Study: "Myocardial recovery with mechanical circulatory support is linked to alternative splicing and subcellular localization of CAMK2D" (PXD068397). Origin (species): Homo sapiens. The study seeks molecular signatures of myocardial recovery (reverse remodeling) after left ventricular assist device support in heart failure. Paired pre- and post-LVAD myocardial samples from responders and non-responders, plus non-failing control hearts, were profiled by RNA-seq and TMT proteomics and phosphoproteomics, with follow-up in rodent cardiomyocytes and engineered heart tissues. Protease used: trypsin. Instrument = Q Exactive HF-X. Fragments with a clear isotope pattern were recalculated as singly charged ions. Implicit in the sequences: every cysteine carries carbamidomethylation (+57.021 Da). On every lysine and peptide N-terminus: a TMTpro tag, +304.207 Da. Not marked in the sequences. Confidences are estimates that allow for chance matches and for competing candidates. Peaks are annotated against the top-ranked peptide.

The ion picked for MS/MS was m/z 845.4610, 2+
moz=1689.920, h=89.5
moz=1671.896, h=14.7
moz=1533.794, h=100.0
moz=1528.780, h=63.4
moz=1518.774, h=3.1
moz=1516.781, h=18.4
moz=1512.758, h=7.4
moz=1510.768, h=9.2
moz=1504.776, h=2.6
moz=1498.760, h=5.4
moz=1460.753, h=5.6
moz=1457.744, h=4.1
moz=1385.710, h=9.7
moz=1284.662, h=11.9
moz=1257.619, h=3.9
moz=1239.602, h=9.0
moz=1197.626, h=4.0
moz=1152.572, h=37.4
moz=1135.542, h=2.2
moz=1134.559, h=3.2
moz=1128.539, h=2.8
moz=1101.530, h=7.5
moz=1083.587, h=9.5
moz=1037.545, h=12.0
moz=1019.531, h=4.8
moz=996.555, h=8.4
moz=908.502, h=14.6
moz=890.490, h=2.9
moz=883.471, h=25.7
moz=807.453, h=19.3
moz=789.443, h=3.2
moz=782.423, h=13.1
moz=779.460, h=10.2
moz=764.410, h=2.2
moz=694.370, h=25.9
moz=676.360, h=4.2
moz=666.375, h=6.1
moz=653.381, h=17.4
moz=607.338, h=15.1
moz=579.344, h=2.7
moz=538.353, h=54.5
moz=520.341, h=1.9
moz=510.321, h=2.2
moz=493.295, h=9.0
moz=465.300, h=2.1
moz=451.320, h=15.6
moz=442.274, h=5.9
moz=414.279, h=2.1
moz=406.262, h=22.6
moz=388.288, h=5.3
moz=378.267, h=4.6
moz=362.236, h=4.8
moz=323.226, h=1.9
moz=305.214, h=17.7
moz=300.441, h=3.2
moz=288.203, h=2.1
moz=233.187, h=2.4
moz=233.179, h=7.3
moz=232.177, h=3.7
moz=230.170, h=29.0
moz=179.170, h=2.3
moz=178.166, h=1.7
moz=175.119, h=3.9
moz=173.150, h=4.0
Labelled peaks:
y(1) +K 451.32
y(2) +S 538.35
y(3) +D 653.38
y(4) +E 782.42
y(5) +T 883.47
y(6) +L 996.56
y(7) +S 1083.59
y(8) +N 1197.63
y(9) +S 1284.66
b(1) +T 406.26
b(2) +S 493.30
b(3) +N 607.34
b(4) +S 694.37
b(5) +L 807.45
b(6) +T 908.50
b(7) +E 1037.55
b(8) +D 1152.57
b(9) +S 1239.60
y(2)-H2O 520.34
y(4)-H2O 764.41
b(4)-H2O 676.36
b(5)-H2O 789.44
b(6)-H2O 890.49
b(7)-H2O 1019.53
b(8)-H2O 1134.56
b(8)-NH3 1135.54
a(1) 378.27
a(2) 465.30
a(3) 579.34
a(4) 666.38
a(5) 779.46
parent 1689.92
tag ion 305.21
Best match: TSNSLTEDSK [0.99]
PTMs: only the fixed ones
Theoretical neutral mass: 1688.9078 Da
Matched intensity: 59%
Cleavages seen: 9 of 9
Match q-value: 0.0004
Organism: Homo sapiens
Order taken from the database: none